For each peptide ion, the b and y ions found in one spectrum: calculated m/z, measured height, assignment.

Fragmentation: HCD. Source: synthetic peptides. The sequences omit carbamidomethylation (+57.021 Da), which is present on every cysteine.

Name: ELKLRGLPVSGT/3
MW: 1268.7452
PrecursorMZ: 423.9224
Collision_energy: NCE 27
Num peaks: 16
120.066 100 y1
177.087 42 y2
243.134 12 b2
264.119 6 y3
320.711 1 b5^2
349.221 1 b6^2
405.763 25 b7^2
454.290 24 b8^2
484.313 2 b4
503.824 22 b9^2
547.340 16 b10^2
575.851 14 b11^2
640.414 1 b5
697.436 1 b6
810.520 17 b7
1006.641 3 b9

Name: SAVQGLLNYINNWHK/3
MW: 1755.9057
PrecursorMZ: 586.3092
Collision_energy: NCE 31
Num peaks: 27
147.113 17 y1
159.076 100 b2
258.145 34 b3
284.172 36 y2
349.672 3 y5^2
386.203 4 b4
406.214 3 y6^2
443.225 4 b5
470.251 16 y3
487.746 11 y7^2
544.767 26 y8^2
556.309 5 b6
584.294 20 y4
601.309 33 y9^2
657.851 9 y10^2
686.362 54 y11^2
698.337 89 y5
750.391 22 y12^2
783.436 5 b8
799.926 8 y13^2
811.421 69 y6
946.499 3 b9
974.484 51 y7
1088.527 60 y8
1201.611 28 y9
1314.695 4 y10
1371.717 12 y11

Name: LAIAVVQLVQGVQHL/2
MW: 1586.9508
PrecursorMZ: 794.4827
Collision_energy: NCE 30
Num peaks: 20
132.102 10 y1
185.128 55 b2
269.161 42 y2
298.213 64 b3
369.250 66 b4
397.219 21 y3
468.318 50 b5
496.288 14 y4
553.309 78 y5
567.386 15 b6
681.368 26 y6
695.445 26 b7
780.436 57 y7
808.529 11 b8
893.520 46 y8
907.598 6 b9
1021.579 51 y9
1120.647 100 y10
1219.716 40 y11
1290.753 30 y12

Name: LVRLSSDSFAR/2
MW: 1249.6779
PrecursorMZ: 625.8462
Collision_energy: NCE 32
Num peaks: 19
175.119 50 y1
213.160 17 b2
246.156 4 y2
369.261 17 b3
393.224 3 y3
429.738 5 b8^2
480.257 100 y4
482.345 3 b4
519.770 8 y9^2
569.304 24 y10^2
595.283 3 y5
656.409 3 b6
682.315 9 y6
769.348 28 y7
771.436 81 b7
858.468 16 b8
882.432 36 y8
1005.536 16 b9
1076.573 18 b10

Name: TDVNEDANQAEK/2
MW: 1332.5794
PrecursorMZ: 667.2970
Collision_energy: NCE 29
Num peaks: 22
147.113 13 y1
217.082 82 b2
276.155 12 y2
316.150 30 b3
347.193 16 y3
430.193 13 b4
475.251 8 y4
509.725 6 y9^2
559.260 26 y10^2
589.294 20 y5
616.773 2 y11^2
660.331 29 y6
674.263 4 b6
745.300 3 b7
775.358 62 y7
859.343 2 b8
904.401 55 y8
1018.444 100 y9
1058.438 2 b10
1117.512 24 y10
1187.481 2 b11
1232.539 3 y11

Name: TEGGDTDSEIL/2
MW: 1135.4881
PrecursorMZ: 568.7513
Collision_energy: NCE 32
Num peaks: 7
132.102 100 y1
231.098 33 b2
245.186 37 y2
460.167 22 b5
676.242 29 b7
763.274 15 b8
892.317 31 b9